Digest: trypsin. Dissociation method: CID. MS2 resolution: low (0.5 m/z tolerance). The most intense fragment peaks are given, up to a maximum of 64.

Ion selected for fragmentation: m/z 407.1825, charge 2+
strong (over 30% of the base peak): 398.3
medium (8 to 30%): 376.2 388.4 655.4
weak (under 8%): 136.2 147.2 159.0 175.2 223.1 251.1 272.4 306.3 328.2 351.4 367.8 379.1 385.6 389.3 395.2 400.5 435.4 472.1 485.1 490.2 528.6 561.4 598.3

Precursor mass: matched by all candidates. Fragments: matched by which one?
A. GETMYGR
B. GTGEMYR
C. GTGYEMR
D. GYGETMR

Option C. The b and y ion matches total 3 for A, 6 for B, 8 for C and 3 for D.

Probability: 0.99
Labelled peaks: b2 at 159.0, y2 at 306.3, b4 at 379.1, precursor-H2O^2 at 398.3, y3 at 435.4, y4 at 598.3, y5 at 655.4